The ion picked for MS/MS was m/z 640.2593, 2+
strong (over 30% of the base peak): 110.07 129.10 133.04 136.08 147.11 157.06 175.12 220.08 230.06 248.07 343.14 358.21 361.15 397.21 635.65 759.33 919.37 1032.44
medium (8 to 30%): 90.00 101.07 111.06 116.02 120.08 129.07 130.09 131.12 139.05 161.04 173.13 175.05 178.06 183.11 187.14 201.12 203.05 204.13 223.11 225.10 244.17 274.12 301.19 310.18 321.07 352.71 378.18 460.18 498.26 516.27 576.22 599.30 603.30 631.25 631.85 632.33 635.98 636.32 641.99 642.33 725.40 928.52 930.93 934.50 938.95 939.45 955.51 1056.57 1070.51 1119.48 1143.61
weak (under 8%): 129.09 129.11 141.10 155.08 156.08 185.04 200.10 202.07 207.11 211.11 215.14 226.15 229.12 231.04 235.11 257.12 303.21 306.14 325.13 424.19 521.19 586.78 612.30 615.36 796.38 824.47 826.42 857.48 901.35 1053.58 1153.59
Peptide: C(+57.02)SLC(+57.02)C(+57.02)TTSYK
Match confidence: 99%
Chemical formula: C50H82N14O19S3
Monoisotopic mass: 1278.5043 Da
Mass error: -0.2 ppm
Protein match: Zinc finger MYM-type protein 3 (ZMYM3, Q14202)
Location: 524-533
Species: Homo sapiens
Neutral mass: 1278.504 Da
Peak annotations: 147.11 (y1); 310.18 (y2); 397.21 (y3); 498.26 (y4); 599.30 (y5); 759.33 (y6); 919.37 (y7); 460.18 (y7²⁺); 1032.44 (y8); 1119.48 (y9); 248.07 (b2); 361.15 (b3); 521.19 (b4); 129.10 (y1-H2O); 130.09 (y1-NH3); 901.35 (y7-H2O); 230.06 (b2-H2O); 343.14 (b3-H2O); 133.04 (a1); 220.08 (a2); 631.25 (precursor-H2O²⁺); 173.13 (int(SL-CO)); 183.11 (int(SL-H2O)); 201.12 (int(SL)); 274.12 (int(LC(+57.02))); 321.07 (int(C(+57.02)C(+57.02))); 136.08 (immonium Y)

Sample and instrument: Sample origin: Homo sapiens. MS/MS fragmentation: HCD.